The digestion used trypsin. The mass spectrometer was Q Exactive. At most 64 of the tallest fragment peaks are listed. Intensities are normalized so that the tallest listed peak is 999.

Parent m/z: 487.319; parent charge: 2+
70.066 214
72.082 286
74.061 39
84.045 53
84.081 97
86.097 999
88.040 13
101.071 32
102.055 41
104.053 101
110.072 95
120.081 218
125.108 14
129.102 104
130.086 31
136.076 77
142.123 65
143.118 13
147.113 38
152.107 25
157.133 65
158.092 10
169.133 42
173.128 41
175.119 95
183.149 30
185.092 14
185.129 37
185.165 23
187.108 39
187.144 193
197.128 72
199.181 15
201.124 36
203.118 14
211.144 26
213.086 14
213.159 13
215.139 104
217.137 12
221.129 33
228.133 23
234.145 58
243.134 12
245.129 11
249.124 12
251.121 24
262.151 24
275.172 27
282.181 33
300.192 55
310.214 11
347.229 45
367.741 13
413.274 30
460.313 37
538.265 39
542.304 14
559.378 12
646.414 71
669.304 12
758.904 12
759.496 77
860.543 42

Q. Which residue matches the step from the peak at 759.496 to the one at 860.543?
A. They sit 101.047 apart, and that matches threonine (T) (residue mass 101.048).

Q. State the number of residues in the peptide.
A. 9 amino acid residues.

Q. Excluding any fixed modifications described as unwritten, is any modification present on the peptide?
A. Modifications to report: none.

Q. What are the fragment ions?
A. 72.082 imm V; 74.061 imm T; 84.081 imm K-NH3; 86.097 imm L/I; 129.102 y1-H2O; 130.086 y1-NH3; 147.113 y1; 173.128 int LS-CO; 185.165 int VL-CO; 187.108 int SV; 187.144 a2; 197.128 b2-H2O; 201.124 int LS; 213.159 int VL; 215.139 b2; 234.145 y2; 282.181 int LSV-H2O; 300.192 int LSV; 310.214 b3-H2O; 347.229 y3; 413.274 int LSVL; 460.313 y4; 559.378 y5; 646.414 y6; 759.496 y7; 860.543 y8

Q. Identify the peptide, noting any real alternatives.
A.
1. LTLSVLISK [confident, 99%]

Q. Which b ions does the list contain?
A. b2.

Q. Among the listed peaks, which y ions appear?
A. y1, y2, y3, y4, y5, y6, y7 and y8.